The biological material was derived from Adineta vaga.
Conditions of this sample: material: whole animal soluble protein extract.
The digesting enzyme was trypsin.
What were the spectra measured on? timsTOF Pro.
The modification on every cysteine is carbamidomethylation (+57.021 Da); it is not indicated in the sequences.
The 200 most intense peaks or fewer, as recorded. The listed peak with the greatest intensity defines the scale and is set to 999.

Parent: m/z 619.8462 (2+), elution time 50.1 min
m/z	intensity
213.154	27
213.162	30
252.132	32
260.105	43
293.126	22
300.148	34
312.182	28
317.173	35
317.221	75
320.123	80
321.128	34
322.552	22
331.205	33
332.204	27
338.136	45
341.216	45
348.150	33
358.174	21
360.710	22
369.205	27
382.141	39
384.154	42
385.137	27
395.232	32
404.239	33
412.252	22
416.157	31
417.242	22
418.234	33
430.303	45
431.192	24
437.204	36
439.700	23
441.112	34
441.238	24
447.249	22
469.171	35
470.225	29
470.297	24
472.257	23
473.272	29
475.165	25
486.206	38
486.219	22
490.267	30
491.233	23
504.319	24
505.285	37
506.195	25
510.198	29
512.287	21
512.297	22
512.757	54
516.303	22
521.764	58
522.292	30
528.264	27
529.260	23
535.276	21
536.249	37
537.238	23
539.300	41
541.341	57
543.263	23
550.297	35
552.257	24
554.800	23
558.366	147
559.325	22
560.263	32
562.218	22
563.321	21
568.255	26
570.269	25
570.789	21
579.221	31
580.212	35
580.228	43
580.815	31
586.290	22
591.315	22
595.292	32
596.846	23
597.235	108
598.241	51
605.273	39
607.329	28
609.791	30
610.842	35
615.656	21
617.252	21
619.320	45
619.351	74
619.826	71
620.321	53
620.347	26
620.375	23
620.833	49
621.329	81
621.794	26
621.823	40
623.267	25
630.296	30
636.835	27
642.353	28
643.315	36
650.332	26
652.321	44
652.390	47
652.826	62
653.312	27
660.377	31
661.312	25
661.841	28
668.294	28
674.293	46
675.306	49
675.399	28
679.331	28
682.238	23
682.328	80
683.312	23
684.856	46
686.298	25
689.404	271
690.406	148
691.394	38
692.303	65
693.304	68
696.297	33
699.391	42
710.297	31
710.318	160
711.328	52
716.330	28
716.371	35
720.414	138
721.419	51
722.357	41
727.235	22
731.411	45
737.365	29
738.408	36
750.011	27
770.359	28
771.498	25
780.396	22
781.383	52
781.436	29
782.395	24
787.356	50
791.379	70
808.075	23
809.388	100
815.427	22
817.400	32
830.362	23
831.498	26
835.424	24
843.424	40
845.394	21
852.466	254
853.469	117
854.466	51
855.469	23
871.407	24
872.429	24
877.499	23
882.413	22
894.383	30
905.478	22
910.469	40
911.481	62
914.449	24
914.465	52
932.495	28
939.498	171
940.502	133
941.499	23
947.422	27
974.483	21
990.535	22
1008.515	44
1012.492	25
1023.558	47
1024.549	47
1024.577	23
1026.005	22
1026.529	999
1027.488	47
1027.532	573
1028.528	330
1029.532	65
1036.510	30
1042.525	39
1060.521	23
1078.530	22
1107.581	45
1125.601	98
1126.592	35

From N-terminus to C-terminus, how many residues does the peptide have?
11 residues in total.

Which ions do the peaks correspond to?
317.221 y3 +VAK
430.303 y4 +I
558.366 y5 +Q
689.404 y6 +M
852.466 y7 +Y
939.498 y8 +S
1026.529 y9 +S
1125.601 y10 +V
213.162 b2 +LV
550.297 b5 +SSY
809.388 b7 +MQ
541.341 y5-NH3
1008.515 y9-H2O
1107.581 y10-H2O
791.379 b7-H2O
522.292 a5
610.842 p-H2O++
320.123 internal-SSY-H2O
338.136 internal-SSY
382.141 internal-SYM
437.204 internal-VSSY
472.257 internal-MQIV
321.128 internal-SSY-H2O 13C
690.406 y6 13C
853.469 y7 13C
854.466 y7 13C2
855.469 y7 13C3
940.502 y8 13C
941.499 y8 13C2
1027.532 y9 13C
1028.528 y9 13C2
1029.532 y9 13C3

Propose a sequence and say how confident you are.
LVSSYMQIVAK (very strong)

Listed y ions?
y3, y4, y5, y6, y7, y8, y9 and y10.

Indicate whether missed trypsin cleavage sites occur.
There are none.

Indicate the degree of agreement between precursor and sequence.
Error in ppm: +3.1 (calculated m/z 619.8443).